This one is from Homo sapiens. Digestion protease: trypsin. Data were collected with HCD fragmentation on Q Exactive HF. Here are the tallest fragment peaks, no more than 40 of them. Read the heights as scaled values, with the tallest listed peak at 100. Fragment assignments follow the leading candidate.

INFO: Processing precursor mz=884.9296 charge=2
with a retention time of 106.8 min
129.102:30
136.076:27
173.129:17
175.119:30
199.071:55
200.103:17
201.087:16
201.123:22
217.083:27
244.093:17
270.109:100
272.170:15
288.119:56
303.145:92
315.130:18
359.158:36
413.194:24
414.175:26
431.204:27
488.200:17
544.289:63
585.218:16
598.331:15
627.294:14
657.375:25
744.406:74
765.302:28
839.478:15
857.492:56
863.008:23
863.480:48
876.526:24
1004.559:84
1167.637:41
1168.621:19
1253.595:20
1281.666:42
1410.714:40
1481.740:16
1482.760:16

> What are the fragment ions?
y2 +HF 303.145, y3 +Q 431.204, y4 +L 544.289, y5 +I 657.375, y6 +S 744.406, y7 +L 857.492, y8 +F 1004.559, y9 +Y 1167.637, y10 +N 1281.666, y11 +E 1410.714, y12 +A 1481.740, b2 +DT 217.083, b3 +A 288.119, b4 +A 359.158, b5 +E 488.200, b7 +NY 765.302, y3-H2O 413.194, y3-NH3 414.175, y7-H2O 839.478, b2-H2O 199.071, b3-H2O 270.109, b6-NH3 585.218, int. LS-CO 173.129, int. AE 201.087, int. LS 201.123, int. EN 244.093, int. AEN 315.130, imm. Y 136.076

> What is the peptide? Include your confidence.
DTAAENYFLSILQHF
Assignment confidence: 99%

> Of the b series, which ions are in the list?
b2, b3, b4, b5 and b7.

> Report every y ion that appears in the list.
y2, y3, y4, y5, y6, y7, y8, y9, y10, y11 and y12.

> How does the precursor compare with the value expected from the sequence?
m/z (calc) = 884.9307; error = -1.2 ppm.